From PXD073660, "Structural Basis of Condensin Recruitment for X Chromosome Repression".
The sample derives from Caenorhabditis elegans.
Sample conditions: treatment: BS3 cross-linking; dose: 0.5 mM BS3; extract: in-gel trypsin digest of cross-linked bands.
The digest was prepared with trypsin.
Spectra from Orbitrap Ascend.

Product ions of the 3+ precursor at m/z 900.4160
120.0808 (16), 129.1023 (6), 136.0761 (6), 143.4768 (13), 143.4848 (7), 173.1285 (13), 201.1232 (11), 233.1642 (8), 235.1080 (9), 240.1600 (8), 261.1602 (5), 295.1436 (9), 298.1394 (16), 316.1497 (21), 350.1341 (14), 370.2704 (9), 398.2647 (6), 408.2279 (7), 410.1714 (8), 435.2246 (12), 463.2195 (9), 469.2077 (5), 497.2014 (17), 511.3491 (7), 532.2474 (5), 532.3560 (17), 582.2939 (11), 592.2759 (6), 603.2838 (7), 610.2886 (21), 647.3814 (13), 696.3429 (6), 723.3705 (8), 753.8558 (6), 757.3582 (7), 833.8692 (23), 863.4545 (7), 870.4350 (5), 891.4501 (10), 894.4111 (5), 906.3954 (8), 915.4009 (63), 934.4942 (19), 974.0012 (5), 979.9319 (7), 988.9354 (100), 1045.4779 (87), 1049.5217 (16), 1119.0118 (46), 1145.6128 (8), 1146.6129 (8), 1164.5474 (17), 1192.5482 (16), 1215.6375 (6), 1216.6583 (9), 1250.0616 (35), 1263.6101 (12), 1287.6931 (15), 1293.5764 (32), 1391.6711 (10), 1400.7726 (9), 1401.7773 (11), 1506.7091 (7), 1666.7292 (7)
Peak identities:
- 532.36: y4
- 647.38: y5 +D
- 863.45: y7 +TD
- 934.49: y8 +A
- 1049.52: y9 +D
- 1164.55: y10 +D
- 1263.61: y11 +V
- 1391.67: y12 +Q
- 696.34: y12++
- 1506.71: y13 +D
- 753.86: y13++
- 1666.73: y14 +C(cam)
- 833.87: y14++
- 915.40: y15++ +Y
- 988.94: y16++ +F
- 1045.48: y17++ +L
- 1119.01: y18++ +F
- 1192.55: y19++ +F
- 1250.06: y20++ +D
- 1293.58: y21++ +S
- 201.12: b2 +IS
- 316.15: b3 +D
- 463.22: b4 +F
- 610.29: b5 +F
- 723.37: b6 +L
- 870.44: b7 +F
- 129.10: y1-H2O
- 906.40: y15-H2O++
- 979.93: y16-H2O++
- 298.14: b3-H2O
- 592.28: b5-H2O
- 173.13: a2
- 435.22: a4
- 582.29: a5
- 894.41: parent-H2O+++
- 233.16: internal FL-CO
- 261.16: internal FL
- 295.14: internal FF
- 350.13: internal SDF
- 408.23: internal FFL
- 410.17: internal DFF
- 497.20: internal SDFF
- 120.08: imm(F)
- 136.08: imm(Y)
Match: ISDFFLFYC(cam)DQVDDATDDTRKK
Chance of being right: 99%
Close rivals: none
Mods: carbamidomethylation on C9; Explained intensity: 83%; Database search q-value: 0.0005; Protein match: Condensin complex subunit 1 (dpy-28, Q9U2M1)